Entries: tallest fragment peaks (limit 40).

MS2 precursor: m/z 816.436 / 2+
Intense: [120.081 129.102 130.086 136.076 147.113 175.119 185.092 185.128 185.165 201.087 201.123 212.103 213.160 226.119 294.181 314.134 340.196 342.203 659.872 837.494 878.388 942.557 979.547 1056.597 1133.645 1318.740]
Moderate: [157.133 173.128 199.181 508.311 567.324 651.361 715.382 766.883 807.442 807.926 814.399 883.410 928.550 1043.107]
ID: [Acetyl]-AAEPNKTEIQTLFK
Confidence: secure, 99%
PTMs: acetylation on the N-terminus
Monoisotopic mass: 1630.8566 Da
Explained intensity: 57%
Backbone bonds with an ion: 7 of 13
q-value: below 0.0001
From protein: ADP-ribosylation factor GTPase-activating protein 2 (ARFGAP2, Q8N6H7)
Taxon: Homo sapiens
Observed mass: 1630.857 Da
Fragment assignments: 659.872 is y11++ | 129.102 is y1-H2O | 185.092 is b2 | 120.081 is F immonium | 1318.740 is y11 | 147.113 is y1 | 294.181 is y2 | 201.087 is int(AE) | 979.547 is y8 | 212.103 is int(PN) | 130.086 is y1-NH3 | 340.196 is int(PNK) | 314.134 is b3 | 807.926 is prec-NH3++ | 883.410 is b8 | 715.382 is y12-H2O++ | 508.311 is y4 | 651.361 is y11-NH3++

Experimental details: Species in the dataset: Homo sapiens and Mus musculus. Digestion enzyme: trypsin. Spectra were acquired on Q Exactive.